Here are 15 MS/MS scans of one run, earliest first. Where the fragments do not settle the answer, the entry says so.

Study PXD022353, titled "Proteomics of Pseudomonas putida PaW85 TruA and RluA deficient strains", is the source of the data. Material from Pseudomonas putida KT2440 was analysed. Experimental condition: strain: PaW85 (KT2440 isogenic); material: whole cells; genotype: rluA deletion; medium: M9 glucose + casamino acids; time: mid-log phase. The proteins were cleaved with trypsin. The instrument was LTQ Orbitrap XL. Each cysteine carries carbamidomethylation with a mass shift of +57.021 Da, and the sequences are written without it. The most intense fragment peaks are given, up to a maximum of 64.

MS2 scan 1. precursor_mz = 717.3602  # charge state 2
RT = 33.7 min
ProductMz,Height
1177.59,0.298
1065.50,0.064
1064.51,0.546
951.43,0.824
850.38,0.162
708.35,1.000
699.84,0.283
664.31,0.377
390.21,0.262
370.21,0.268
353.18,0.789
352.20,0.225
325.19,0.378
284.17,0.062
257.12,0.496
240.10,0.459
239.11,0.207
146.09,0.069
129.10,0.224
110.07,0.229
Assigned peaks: 284.17 = y2; 664.31 = y5; 850.38 = y7; 951.43 = y8; 1064.51 = y9; 1177.59 = y10; 257.12 = b2; 370.21 = b3; 129.10 = y1-H2O; 239.11 = b2-H2O; 240.10 = b2-NH3; 352.20 = b3-H2O; 353.18 = b3-NH3; 708.35 = prec-H2O^2; 110.07 = H immonium
Leading candidate: QQIITADHDQHK
P(correct): 99%

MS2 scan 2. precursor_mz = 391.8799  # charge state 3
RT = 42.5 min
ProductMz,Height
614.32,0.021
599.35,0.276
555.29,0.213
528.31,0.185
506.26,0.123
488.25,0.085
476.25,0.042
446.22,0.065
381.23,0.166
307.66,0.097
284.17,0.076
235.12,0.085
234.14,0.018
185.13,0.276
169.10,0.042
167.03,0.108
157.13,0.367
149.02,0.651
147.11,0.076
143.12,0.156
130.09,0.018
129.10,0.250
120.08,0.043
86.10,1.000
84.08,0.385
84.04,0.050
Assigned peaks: 147.11 = y1; 284.17 = y2; 381.23 = y3; 555.29 = y5; 506.26 = b4; 129.10 = y1-H2O; 130.09 = y1-NH3; 488.25 = b4-H2O; 84.04 = E-H2O immonium; 84.08 = K-NH3 immonium; 86.10 = L/I immonium; 120.08 = F immonium
Leading candidate: KFETLSSPHK
P(correct): 99%

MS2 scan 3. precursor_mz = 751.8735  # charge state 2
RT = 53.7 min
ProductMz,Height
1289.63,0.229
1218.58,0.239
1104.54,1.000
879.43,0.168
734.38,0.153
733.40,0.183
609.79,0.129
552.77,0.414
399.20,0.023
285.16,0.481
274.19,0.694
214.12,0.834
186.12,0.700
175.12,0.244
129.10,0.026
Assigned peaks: 175.12 = y1; 879.43 = y8; 1104.54 = y10; 552.77 = y10^2; 1218.58 = y11; 609.79 = y11^2; 1289.63 = y12; 214.12 = b2; 285.16 = b3; 399.20 = b4; 186.12 = a2
Leading candidate: NVANPQGFGEGKER
P(correct): 90%

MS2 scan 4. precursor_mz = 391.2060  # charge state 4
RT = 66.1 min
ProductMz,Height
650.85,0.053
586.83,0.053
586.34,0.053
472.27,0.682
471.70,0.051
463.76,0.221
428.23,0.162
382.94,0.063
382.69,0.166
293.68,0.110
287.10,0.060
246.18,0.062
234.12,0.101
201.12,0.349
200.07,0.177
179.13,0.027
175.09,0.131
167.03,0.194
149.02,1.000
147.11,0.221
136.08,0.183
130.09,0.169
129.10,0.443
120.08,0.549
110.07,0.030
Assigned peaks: 147.11 = y1; 246.18 = y2; 293.68 = y5^2; 472.27 = y8^2; 650.85 = y11^2; 129.10 = y1-H2O; 130.09 = y1-NH3; 179.13 = y3-NH3^2; 463.76 = y8-NH3^2; 234.12 = a2; 201.12 = IS internal; 120.08 = F immonium
Leading candidate: NFEDISRNPDKVK
P(correct): 90%

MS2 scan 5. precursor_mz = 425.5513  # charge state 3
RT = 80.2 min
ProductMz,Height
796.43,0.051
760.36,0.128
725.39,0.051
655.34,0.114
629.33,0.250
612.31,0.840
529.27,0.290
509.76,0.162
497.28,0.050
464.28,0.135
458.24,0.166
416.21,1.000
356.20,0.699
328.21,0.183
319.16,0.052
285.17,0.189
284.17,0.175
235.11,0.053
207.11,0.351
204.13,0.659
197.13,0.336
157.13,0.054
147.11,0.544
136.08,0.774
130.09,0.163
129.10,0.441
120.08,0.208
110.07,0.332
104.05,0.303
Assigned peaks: 147.11 = y1; 204.13 = y2; 319.16 = y3; 416.21 = y4; 629.33 = b6; 129.10 = y1-H2O; 130.09 = y1-NH3; 497.28 = b5-H2O; 197.13 = VP internal; 104.05 = M immonium
Leading candidate: KGDLTNMVPDGK
P(correct): 99%

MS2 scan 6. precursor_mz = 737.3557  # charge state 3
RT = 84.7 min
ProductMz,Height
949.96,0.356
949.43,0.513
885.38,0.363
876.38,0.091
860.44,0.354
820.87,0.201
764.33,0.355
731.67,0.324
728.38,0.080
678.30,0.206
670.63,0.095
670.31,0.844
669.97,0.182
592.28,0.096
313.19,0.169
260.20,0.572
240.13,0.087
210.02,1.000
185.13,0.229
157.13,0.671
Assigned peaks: 260.20 = y2; 860.44 = y7; 592.28 = y10^2; 678.30 = y12^2; 764.33 = y14^2; 820.87 = y15^2; 885.38 = y16^2; 949.43 = y17^2; 185.13 = b2; 313.19 = b3; 728.38 = y6-H2O; 876.38 = y16-H2O^2; 157.13 = a2; 731.67 = prec-NH3^3
Leading candidate: AIQKELGDGDEGHNEVEELK
P(correct): 90%

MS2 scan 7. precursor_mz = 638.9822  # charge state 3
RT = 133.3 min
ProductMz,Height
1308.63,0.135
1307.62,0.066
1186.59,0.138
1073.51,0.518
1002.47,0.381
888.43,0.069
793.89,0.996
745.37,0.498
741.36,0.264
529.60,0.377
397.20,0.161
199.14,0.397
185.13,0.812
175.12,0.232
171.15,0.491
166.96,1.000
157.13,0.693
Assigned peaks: 175.12 = y1; 741.36 = y6; 888.43 = y7; 1002.47 = y8; 1073.51 = y9; 1186.59 = y10; 185.13 = b2; 157.13 = a2
Leading candidate: LAESEQALANFTEQHAR
P(correct): 90%

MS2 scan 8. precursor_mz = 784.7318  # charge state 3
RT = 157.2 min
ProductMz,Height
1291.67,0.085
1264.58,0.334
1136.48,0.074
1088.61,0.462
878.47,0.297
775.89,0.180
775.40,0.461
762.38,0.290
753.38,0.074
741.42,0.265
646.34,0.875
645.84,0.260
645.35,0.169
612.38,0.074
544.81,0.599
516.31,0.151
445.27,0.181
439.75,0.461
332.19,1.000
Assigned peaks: 612.38 = y5; 741.42 = y6; 878.47 = y7; 439.75 = y7^2; 1088.61 = y9; 544.81 = y9^2; 1136.48 = b8; 1264.58 = b9
Leading candidate: WWDRESEFKPLHEINPLR
P(correct): 90%

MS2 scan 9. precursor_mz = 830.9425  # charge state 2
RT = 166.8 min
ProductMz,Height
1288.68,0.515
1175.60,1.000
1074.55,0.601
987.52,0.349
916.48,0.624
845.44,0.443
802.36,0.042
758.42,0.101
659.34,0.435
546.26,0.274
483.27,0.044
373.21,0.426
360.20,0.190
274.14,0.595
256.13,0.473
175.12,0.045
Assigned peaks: 175.12 = y1; 360.20 = y3; 546.26 = y5; 659.34 = y6; 758.42 = y7; 845.44 = y8; 916.48 = y9; 987.52 = y10; 1074.55 = y11; 1175.60 = y12; 1288.68 = y13; 274.14 = b3; 373.21 = b4; 256.13 = b3-H2O
Leading candidate: SSVVLTSAASVLADNAR
P(correct): 70%
Other possibilities: SSVVLTSAASVIADNAR (30%)

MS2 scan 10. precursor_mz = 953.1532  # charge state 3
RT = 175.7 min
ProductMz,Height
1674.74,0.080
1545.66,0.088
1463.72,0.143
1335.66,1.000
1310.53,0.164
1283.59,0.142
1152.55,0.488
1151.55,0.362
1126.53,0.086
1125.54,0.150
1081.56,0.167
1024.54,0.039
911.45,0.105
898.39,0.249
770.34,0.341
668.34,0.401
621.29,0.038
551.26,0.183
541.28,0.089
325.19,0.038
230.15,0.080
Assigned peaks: 770.34 = y8; 898.39 = y9; 1125.54 = y11; 1335.66 = y13; 668.34 = y13^2; 1463.72 = y15; 911.45 = b8; 1024.54 = b9; 1081.56 = b10; 325.19 = PIN internal
Leading candidate: LAQQQQDVLGLEAGAPINLQGSSYGGSR
P(correct): 90%

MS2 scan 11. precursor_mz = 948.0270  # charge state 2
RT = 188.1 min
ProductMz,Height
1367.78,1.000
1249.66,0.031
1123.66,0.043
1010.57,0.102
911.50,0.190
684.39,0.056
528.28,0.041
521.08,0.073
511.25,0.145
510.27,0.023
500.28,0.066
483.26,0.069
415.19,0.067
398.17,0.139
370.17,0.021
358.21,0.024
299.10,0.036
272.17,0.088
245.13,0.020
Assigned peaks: 272.17 = y2; 911.50 = y8; 1010.57 = y9; 1123.66 = y10; 1367.78 = y12; 684.39 = y12^2; 528.28 = b6; 510.27 = b6-H2O; 511.25 = b6-NH3; 500.28 = a6; 245.13 = PF internal; 358.21 = PFL internal
Leading candidate: IGNSGVPFLVGNQVQLPR
P(correct): 90%

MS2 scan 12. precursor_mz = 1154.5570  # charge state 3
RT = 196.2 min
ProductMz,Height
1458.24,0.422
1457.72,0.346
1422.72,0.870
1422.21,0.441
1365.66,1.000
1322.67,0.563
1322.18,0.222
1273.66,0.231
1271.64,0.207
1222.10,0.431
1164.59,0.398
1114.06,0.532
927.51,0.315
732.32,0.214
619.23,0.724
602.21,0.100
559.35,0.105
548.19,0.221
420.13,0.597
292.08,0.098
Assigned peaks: 559.35 = y5; 927.51 = y9; 1273.66 = y13; 1114.06 = y21^2; 1164.59 = y22^2; 1222.10 = y23^2; 1271.64 = y24^2; 1322.18 = y25^2; 1365.66 = y26^2; 1422.21 = y27^2; 1457.72 = y28^2; 292.08 = b2; 420.13 = b3; 548.19 = b4; 619.23 = b5; 732.32 = b6; 602.21 = b5-NH3; 1422.72 = y27^2 isotope
Leading candidate: CMQQALSTVDTPIDYLNTHGTSTPVGDVAEIK
P(correct): 90%

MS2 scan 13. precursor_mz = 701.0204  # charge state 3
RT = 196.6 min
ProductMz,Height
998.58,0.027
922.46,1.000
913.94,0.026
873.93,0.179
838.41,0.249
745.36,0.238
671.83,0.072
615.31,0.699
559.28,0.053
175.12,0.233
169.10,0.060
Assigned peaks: 175.12 = y1; 671.83 = y11^2; 745.36 = y12^2; 838.41 = y14^2; 873.93 = y15^2; 922.46 = y16^2; 615.31 = y16^3; 913.94 = y16-NH3^2; 169.10 = PA internal
Leading candidate: SGIPASVFHEGMSILERDR
P(correct): 90%

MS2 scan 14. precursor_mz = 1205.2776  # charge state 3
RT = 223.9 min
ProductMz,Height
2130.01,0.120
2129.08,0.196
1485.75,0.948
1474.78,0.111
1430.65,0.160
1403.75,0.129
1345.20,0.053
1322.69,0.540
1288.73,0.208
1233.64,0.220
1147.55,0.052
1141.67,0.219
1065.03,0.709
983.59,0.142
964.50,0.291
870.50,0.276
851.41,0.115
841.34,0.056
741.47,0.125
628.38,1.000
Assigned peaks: 628.38 = y6; 741.47 = y7; 870.50 = y8; 983.59 = y9; 1141.67 = y11; 1288.73 = y12; 1403.75 = y13; 1474.78 = y14; 2129.08 = y21; 1065.03 = y21^2; 851.41 = b8; 964.50 = b9; 1322.69 = b13; 1485.75 = b14; 1233.64 = b12-H2O
Leading candidate: VHSDGIELLSTVAYPEGGGQEADFGTIELPVGTVR
P(correct): 90%

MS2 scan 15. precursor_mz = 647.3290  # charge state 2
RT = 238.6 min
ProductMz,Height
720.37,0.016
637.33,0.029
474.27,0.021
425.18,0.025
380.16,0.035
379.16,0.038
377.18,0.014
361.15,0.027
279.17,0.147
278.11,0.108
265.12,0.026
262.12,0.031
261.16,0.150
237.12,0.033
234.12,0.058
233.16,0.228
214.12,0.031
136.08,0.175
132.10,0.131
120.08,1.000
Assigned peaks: 132.10 = y1; 279.17 = y2; 261.16 = b2; 474.27 = b4; 637.33 = b5; 720.37 = b6-H2O; 233.16 = a2; 214.12 = VN internal; 234.12 = NF-CO internal; 237.12 = YT-CO internal; 262.12 = NF internal; 265.12 = YT internal; 278.11 = NY internal; 361.15 = NYT-H2O internal; 377.18 = VNY internal; 379.16 = NYT internal; 425.18 = YNF internal; 120.08 = F immonium; 136.08 = Y immonium
Leading candidate: FIVNYTYNFL
P(correct): 99%